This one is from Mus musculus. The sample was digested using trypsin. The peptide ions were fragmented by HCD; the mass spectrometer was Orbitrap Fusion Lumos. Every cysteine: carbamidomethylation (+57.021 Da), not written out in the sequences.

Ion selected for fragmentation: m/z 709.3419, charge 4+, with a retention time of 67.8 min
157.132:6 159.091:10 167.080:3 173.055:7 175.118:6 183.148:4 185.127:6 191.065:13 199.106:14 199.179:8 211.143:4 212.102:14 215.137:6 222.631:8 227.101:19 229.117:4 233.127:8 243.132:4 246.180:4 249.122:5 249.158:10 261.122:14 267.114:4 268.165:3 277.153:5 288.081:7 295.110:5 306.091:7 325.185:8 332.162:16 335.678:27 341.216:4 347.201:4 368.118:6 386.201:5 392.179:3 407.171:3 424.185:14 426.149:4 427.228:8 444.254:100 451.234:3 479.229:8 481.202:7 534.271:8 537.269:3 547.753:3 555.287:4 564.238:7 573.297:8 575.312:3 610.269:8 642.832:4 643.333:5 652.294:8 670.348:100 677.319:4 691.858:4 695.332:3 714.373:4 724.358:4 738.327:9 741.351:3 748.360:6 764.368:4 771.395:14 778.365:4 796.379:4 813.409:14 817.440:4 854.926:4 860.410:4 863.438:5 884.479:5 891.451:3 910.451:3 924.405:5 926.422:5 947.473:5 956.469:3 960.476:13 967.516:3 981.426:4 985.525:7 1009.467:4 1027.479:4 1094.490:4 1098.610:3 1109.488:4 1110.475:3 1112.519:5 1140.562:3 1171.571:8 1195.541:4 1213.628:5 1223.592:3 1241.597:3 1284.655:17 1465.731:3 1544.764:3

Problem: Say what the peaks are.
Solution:
175.118,y1 +R
347.201,y3 +AT
444.254,y4 +P
222.631,y4^2
573.297,y5 +E
670.348,y6 +P
335.678,y6^2
771.395,y7 +T
386.201,y7^2
884.479,y8 +L
985.525,y9 +T
1098.610,y10 +I
1213.628,y11 +D
1465.731,y13 +DH
863.438,y15^2 +FL
185.127,b2 +AL
332.162,b3 +M[+15.9949]
479.229,b4 +F
610.269,b5 +M
738.327,b6 +Q
924.405,b7 +W
981.426,b8 +G
1109.488,b9 +Q
427.228,y4-NH3
555.287,y5-H2O
967.516,y9-H2O
724.358,y13-H2O^2
854.926,y15-NH3^2
947.473,y17-NH3^2
268.165,b3-CH4SO
860.410,b7-CH4SO
157.132,a2
451.234,a4
199.106,TP internal
215.137,IT internal
227.101,PE internal
229.117,LD internal
267.114,M[+15.9949]F-CO internal
295.110,M[+15.9949]F internal
368.118,DHD internal
407.171,FMQ internal
426.149,M[+15.9949]FM internal
481.202,LDHD internal
159.091,imm(W)

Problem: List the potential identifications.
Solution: ALM[+15.9949]FMQWGQFLDHDITLTPEPATR
Probability correct: 0.99

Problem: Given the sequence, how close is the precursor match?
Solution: The deviation from the calculated m/z of 709.3465 is -6.4 ppm.

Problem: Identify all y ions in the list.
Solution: y1, y3, y4, y5, y6, y7, y8, y9, y10, y11, y13 and y15.